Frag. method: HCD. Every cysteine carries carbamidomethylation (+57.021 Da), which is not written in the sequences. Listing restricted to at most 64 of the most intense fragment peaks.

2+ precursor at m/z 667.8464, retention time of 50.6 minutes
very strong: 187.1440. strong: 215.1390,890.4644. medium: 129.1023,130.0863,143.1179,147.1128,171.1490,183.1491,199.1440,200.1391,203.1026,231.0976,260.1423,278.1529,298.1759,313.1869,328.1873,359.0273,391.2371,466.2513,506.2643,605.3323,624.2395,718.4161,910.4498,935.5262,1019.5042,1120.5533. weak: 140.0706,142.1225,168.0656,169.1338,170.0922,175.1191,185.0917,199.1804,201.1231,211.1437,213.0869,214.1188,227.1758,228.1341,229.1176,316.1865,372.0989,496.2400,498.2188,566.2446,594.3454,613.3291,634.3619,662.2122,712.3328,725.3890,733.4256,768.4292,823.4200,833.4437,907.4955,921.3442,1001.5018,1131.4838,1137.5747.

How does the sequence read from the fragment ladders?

Converting the precursor at m/z 667.8464 (2+) to neutral mass gives 1333.678 Da.

y ladder (C-terminus first), start = water + proton (19.018):
y1 147.1128: +128.0950 = K
y2 278.1529: +131.0401 = M
y3 391.2371: +113.0842 = L/I
y4 506.2643: +115.0272 = D
y5 605.3323: +99.0680 = V
y6 718.4161: +113.0838 = L/I
y7 833.4437: +115.0276 = D
y8 890.4644: +57.0207 = G
y9 1019.5042: +129.0398 = E
y10 1120.5533: +101.0491 = T
Delta (MH+ - last y): 214.13 = possibly L/I + T

b ions read from the N-terminal end; the starting point is a proton (1.007):
b2 215.1390: +214.1317 = possibly L/I + T
b3 316.1865: +101.0475 = T

So far the sequence reads {214.1317}TEGDLVDLMK, with masses in place of the unread parts. Leu and Ile weigh the same, so both are written L.

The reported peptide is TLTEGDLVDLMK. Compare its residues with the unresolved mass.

Gap 214.1317 -> TL (214.132)
Peptide mass: 1333.680 Da (calculated).

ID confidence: 99%
Annotated peaks:
147.1128 y(1)
278.1529 y(2)
391.2371 y(3)
506.2643 y(4)
605.3323 y(5)
718.4161 y(6)
833.4437 y(7)
890.4644 y(8)
1019.5042 y(9)
1120.5533 y(10)
215.1390 b(2)
316.1865 b(3)
129.1023 y(1)-H2O
130.0863 y(1)-NH3
260.1423 y(2)-H2O
1001.5018 y(9)-H2O
298.1759 b(3)-H2O
187.1440 a(2)
201.1231 internal DL-CO
203.1026 internal TE-CO
213.0869 internal TE-H2O
229.1176 internal DL
231.0976 internal TE
328.1873 internal DLV